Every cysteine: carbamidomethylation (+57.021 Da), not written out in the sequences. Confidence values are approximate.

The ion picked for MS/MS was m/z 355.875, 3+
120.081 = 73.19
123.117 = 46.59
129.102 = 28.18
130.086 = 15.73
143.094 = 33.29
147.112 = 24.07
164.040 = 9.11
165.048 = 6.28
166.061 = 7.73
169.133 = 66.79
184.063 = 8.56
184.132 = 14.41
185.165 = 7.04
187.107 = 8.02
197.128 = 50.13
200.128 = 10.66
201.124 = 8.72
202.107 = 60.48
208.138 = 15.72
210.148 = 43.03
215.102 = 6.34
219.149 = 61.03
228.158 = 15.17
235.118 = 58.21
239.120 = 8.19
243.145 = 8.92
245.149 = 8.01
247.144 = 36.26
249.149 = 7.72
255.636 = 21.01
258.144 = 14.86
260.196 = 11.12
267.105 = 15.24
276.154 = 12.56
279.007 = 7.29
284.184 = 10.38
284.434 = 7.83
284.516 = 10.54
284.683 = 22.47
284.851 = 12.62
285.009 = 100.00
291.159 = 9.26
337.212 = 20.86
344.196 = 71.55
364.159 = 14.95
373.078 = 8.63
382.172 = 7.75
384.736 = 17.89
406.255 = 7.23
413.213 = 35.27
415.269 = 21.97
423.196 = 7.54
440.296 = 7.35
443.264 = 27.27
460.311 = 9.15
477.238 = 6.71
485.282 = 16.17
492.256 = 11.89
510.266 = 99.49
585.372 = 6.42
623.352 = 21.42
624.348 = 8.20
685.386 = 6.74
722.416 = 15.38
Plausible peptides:
- PVFVIPHEK (99%)
Modifications: none; Explained intensity: 43%; Backbone bonds with an ion: 7 of 8; Precursor neutral mass: 1064.603 Da
Annotation: 147.112 y1 | 276.154 y2 | 413.213 y3 | 510.266 y4 | 255.636 y4++ | 623.352 y5 | 722.416 y6 | 197.128 b2 | 344.196 b3 | 443.264 b4 | 129.102 y1-H2O | 130.086 y1-NH3 | 258.144 y2-H2O | 492.256 y4-H2O | 169.133 a2 | 415.269 a4 | 364.159 int PHE | 120.081 immonium F

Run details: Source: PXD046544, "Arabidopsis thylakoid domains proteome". The sample under study is from Arabidopsis thaliana. Sample conditions: strain: Col-0; genotype: wild type; material: thylakoid stroma lamellae fraction. The protease here was trypsin. Instrument: Q Exactive; fragmentation: HCD.